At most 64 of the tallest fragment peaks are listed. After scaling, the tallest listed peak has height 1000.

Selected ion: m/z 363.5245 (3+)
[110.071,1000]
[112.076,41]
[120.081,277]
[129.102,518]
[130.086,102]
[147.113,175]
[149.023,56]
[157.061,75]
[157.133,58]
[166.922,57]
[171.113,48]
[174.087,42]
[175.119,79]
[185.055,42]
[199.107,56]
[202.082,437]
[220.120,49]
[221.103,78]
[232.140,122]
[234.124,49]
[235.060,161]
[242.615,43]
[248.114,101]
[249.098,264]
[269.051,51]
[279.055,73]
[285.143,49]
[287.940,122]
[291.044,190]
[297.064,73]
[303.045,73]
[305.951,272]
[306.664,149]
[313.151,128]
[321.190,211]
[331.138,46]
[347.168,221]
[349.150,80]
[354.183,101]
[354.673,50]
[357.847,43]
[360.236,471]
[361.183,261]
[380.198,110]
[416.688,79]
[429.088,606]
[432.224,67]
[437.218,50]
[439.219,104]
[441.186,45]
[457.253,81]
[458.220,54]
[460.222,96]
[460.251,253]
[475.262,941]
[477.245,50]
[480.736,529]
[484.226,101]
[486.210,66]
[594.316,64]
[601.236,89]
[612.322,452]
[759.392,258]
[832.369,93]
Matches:
  KSNFHDGRK 99%
Share of listed intensity explained: 58% | Cleavages seen: 7 of 8 | Taxon: Homo sapiens | Residues the ladder does not order: G7-R8
Peak labels: 110.071 is immonium H, 120.081 is immonium F, 129.102 is y1-18, 130.086 is y1-17, 147.113 is y1, 174.087 is internal SN-28, 199.107 is b2-17, 202.082 is internal SN, 306.664 is y5^2+, 313.151 is b3-17, 331.138 is internal SNF-18, 349.150 is internal SNF, 357.847 is prec-17^3+, 360.236 is y3, 380.198 is y6^2+, 437.218 is y7^2+, 457.253 is y4-18, 460.222 is b4-17, 475.262 is y4, 477.245 is b4, 480.736 is y8^2+, 486.210 is internal SNFH, 594.316 is y5-18, 612.322 is y5, 759.392 is y6

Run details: Source organism: Homo sapiens. Conditions of this sample: clinical group: histologically normal; time: adult; material: CD4+ T cells; extract: SDS-PAGE gel protein fractionation; method: gel fractionation, LTQ Orbitrap Velos; fraction: 31. Protease used: trypsin. Fragmentation: HCD.